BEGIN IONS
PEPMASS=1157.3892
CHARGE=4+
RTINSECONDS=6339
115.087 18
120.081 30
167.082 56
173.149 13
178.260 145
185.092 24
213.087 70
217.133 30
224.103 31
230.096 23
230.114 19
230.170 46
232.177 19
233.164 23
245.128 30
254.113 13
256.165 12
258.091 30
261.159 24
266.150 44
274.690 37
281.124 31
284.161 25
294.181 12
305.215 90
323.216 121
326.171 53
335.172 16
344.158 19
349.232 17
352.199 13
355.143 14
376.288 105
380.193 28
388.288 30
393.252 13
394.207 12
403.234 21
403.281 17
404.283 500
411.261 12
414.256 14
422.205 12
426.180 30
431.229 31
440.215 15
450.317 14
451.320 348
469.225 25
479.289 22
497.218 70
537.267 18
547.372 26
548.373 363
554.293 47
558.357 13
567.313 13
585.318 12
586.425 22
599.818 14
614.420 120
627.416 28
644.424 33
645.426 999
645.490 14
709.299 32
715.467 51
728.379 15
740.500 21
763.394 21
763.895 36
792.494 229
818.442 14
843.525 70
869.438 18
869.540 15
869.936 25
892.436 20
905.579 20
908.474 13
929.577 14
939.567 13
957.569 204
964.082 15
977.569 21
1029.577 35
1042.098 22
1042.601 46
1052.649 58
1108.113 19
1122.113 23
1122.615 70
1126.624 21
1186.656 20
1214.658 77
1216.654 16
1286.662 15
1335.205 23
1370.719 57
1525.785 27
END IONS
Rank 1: [TMTpro]-VPITQNPC[Carbamidomethyl]PPLK[TMTpro]EC[Carbamidomethyl]PPC[Carbamidomethyl]AAPDLLGGPSVFIFPPK[TMTpro]
How sure: 90%
Calculated mass: 4625.5034 Da; Precursor error: +5.2 ppm; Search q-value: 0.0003; Residues whose order the peaks leave open: P2-I3, P7-C8, P9-K12, P15-V28
Annotated peaks:
120.081: Imm-F
167.082: internal-PS-H2O
185.092: internal-PS
213.087: internal-PD
217.133: internal-FP-CO
230.096: internal-PC[Carbamidomethyl]-CO
230.114: internal-TQ
233.164: internal-FI-CO
245.128: internal-FP
258.091: internal-PC[Carbamidomethyl]
261.159: internal-FI
266.150: internal-PSV-H2O
274.690: y2++
284.161: internal-PSV
305.215: whole tag
323.216: y3++
326.171: internal-PDL
344.158: internal-TQN
355.143: internal-PC[Carbamidomethyl]P
376.288: a1
404.283: b1
426.180: internal-PPC[Carbamidomethyl]A
431.229: internal-PSVF
451.320: y1
497.218: internal-PPC[Carbamidomethyl]AA
548.373: y2
554.293: internal-PITQN
586.425: a3
614.420: b3
627.416: y3-H2O
645.426: y3
715.467: b4
740.500: internal-PPLK[TMTpro]
792.494: y4
843.525: b5
869.540: internal-PPLK[TMTpro]E
905.579: y5
929.577: a6
939.567: b6-H2O
957.569: b6
977.569: b12++
1029.577: internal-PPLK[TMTpro]EC[Carbamidomethyl]
1042.098: b13++
1042.601: b13++ isotope
1052.649: y6
1122.113: b14++
1186.656: a8
1214.658: b8

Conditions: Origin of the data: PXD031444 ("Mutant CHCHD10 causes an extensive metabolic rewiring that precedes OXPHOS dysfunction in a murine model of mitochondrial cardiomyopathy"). organism=Mus musculus. Conditions of this sample: material: heart. enzyme=trypsin. Which instrument and fragmentation? Orbitrap Fusion Lumos and HCD.